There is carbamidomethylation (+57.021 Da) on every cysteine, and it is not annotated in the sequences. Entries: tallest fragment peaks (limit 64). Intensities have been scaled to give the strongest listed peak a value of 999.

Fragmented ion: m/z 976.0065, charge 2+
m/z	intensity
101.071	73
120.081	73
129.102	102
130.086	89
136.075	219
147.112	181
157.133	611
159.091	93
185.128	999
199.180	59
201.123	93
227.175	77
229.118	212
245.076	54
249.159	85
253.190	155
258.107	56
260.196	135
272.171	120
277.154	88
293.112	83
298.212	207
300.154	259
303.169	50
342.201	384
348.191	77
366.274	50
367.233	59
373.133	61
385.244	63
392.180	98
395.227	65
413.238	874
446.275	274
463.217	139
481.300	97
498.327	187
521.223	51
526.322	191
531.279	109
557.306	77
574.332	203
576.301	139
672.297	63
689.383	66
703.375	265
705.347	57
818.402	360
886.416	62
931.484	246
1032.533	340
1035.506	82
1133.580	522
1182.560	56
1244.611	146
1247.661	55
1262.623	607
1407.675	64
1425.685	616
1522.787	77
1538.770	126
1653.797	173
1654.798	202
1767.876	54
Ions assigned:
147.112	y1 +K
260.196	y2 +L
446.275	y3 +W
574.332	y4 +Q
703.375	y5 +E
818.402	y6 +D
931.484	y7 +L
1032.533	y8 +T
1133.580	y9 +T
1262.623	y10 +E
1425.685	y11 +Y
1538.770	y12 +L
1653.797	y13 +D
185.128	b2 +AL
298.212	b3 +L
413.238	b4 +D
526.322	b5 +L
689.383	b6 +Y
129.102	y1-H2O
130.086	y1-NH3
557.306	y4-NH3
1244.611	y10-H2O
1407.675	y11-H2O
395.227	b4-H2O
157.133	a2
385.244	a4
498.327	a5
199.180	int LL-CO
201.123	int LD-CO
227.175	int LL
229.118	int LD
245.076	int DE
249.159	int LY-CO
258.107	int EQ
277.154	int LY
293.112	int YE
342.201	int LLD
373.133	int DEQ
392.180	int DLY
521.223	int DLYE
101.071	imm Q
136.075	imm Y
159.091	imm W
1654.798	y13 M+1
Candidate: ALLDLYETTLDEQWLK
ID confidence: 99%
Mods: none
Monoisotopic mass: 1949.9986 Da
Mass error: -0.1 ppm
Bonds covered: 14 of 15
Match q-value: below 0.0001
Source protein: Spermatogenesis-associated protein 20-like (LOC116302051, A0A6P8IKZ6)
Location: 588-603
Observed mass: 1949.998 Da
Stretches of unproven order: A1-L2

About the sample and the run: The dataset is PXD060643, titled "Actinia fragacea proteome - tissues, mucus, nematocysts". The sample was obtained from Actinia fragacea. Proteolysis: trypsin. The data come from Q Exactive HF.